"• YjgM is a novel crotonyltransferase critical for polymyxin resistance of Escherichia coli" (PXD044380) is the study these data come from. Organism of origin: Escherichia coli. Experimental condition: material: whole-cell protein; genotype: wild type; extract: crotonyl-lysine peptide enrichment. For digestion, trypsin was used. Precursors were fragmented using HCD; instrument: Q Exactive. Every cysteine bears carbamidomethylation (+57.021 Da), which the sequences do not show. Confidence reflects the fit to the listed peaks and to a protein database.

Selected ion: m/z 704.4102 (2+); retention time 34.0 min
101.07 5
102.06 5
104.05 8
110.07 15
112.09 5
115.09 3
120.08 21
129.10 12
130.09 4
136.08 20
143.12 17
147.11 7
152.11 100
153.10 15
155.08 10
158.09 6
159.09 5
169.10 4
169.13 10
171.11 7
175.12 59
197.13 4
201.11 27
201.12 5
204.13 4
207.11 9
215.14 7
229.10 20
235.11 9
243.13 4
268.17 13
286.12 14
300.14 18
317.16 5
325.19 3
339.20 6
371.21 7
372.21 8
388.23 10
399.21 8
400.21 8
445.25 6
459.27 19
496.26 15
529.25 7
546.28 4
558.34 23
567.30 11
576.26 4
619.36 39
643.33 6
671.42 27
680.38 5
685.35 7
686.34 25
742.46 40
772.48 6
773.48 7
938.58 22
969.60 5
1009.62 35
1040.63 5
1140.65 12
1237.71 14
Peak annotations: 175.12 y1 +R, 388.23 y4 +GGV, 459.27 y5 +A, 558.34 y6 +V, 671.42 y7 +L, 742.46 y8 +A, 938.58 y9 +K[+68.0262], 1009.62 y10 +A, 1140.65 y11 +M, 1237.71 y12 +P, 619.36 y12(2+), 171.11 b2 +AV, 268.17 b3 +P, 399.21 b4 +M, 158.09 y1-17, 153.10 b2-18, 143.12 a2, 371.21 a4, 169.13 internal VP-28, 197.13 internal VP, 201.11 internal PM-28, 229.10 internal PM, 300.14 internal PMA, 339.20 internal AK[+68.0262]A, 496.26 internal PMAK[+68.0262], 567.30 internal PMAK[+68.0262]A, 680.38 internal PMAK[+68.0262]AL, 104.05 imm(M), 112.09 imm(R-17)
Best match: AVPMAK[+68.0262]ALVAGGVR [90%]
Error: -0.7 ppm
Matched intensity: 58%
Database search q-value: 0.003
Organism: Escherichia coli
Observed mass: 1406.806 Da
Cleavage: one end was not made by the enzyme